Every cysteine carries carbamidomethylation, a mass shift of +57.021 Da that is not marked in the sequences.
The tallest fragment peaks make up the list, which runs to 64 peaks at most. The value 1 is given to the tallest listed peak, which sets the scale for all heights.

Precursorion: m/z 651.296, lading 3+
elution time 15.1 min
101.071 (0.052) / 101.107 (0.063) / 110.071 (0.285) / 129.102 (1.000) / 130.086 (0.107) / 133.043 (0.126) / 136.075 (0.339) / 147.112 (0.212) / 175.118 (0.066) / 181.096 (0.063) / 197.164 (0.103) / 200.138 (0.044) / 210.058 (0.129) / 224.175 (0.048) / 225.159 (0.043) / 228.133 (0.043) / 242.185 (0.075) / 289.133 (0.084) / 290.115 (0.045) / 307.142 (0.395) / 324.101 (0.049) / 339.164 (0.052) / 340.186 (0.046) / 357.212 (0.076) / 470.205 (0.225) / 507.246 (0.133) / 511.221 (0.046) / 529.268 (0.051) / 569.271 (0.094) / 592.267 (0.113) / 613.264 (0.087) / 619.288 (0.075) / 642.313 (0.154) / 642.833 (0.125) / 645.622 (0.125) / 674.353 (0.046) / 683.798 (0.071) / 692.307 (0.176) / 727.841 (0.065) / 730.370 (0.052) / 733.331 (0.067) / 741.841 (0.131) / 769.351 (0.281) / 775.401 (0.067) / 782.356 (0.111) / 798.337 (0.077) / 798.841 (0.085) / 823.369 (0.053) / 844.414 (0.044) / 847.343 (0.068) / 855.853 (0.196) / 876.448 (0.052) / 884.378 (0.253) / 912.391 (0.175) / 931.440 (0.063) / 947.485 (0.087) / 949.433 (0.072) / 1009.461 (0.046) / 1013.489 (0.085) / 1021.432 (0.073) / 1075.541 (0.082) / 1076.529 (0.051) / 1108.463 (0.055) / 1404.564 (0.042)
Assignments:
y(1) +K 147.112
y(2) +C 307.142
y(3) +Y 470.205
y(4) +V 569.271
y(7) +EGE 884.378
y(8) +H 1021.432
y(8)^2 511.221
y(9) +S 1108.463
y(14)^2 798.337
y(15)^2 +D 855.853
y(16)^2 +L 912.391
b(2) +KL 242.185
b(3) +D 357.212
b(7) 730.370
b(8) +N 844.414
b(9) +S 931.440
b(13)^2 692.307
b(14)^2 +V 741.841
b(15)^2 +Y 823.369
y(1)-H2O 129.102
y(1)-NH3 130.086
y(2)-H2O 289.133
y(2)-NH3 290.115
y(15)-NH3^2 847.343
b(2)-H2O 224.175
b(2)-NH3 225.159
b(3)-NH3 340.186
b(6)-NH3 642.313
b(13)-NH3^2 683.798
b(14)-NH3^2 733.331
a(1) 101.107
precursor-NH3^3 645.622
YC internal 324.101
H immonium 110.071
C(cam) immonium 133.043
Y immonium 136.075
y(14)^2 iso1 798.841
Candidate: KLDSTNANSHEGEVYCK
Assignment confidence: 99%
Not ruled out: nothing close
Modified residues: only the fixed ones; Elemental formula: C80H126N24O31S; Bonds covered: 11 of 16; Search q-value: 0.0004; Protein match: Cysteine and glycine-rich protein 1-like (LOC116306377, A0A6P8IYN5); Measured neutral mass: 1950.866 Da

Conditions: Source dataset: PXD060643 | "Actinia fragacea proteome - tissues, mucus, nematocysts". Taxon: Actinia fragacea. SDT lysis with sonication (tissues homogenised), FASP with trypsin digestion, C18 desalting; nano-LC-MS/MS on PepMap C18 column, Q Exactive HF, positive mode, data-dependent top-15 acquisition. Conditions of this sample: extract: SDT buffer protein extract, trypsin digest. Protease used: trypsin. Acquisition: HCD on Q Exactive HF.